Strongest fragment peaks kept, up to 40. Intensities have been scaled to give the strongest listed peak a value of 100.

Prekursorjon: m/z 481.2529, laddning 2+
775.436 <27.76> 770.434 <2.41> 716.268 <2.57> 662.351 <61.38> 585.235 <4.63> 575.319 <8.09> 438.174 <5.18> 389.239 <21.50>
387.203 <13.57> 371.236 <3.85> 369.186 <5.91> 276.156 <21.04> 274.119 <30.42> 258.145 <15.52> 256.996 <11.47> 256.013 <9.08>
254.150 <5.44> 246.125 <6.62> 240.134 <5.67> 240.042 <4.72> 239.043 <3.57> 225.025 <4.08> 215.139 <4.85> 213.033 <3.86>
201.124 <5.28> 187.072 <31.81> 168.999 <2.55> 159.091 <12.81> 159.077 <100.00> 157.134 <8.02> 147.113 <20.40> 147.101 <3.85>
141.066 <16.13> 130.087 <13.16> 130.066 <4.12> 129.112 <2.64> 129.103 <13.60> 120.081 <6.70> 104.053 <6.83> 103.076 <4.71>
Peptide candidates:
1. DAISWLEK (0.99)
Calculated mass: 960.4916 Da
Precursor mass error: -0.4 ppm
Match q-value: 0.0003
From protein: Probable ATP-dependent helicase YpvA (ypvA, P50831)
Organism: Bacillus subtilis
Measured neutral mass: 960.491 Da
Identified fragments: 129.103 = y1-H2O, 130.087 = y1-NH3, 147.113 = y1, 159.077 = a2, 159.091 = imm. W, 187.072 = b2, 201.124 = internal IS, 246.125 = internal SW-CO, 258.145 = y2-H2O, 274.119 = internal SW, 276.156 = y2, 387.203 = internal ISW, 389.239 = y3, 575.319 = y4, 662.351 = y5, 775.436 = y6

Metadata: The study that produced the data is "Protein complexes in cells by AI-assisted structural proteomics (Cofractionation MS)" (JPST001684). The analysed material came from Bacillus subtilis subsp. subtilis str. 168. Experimental condition: strain: 168. Protease: trypsin. Instrument used: Q Exactive.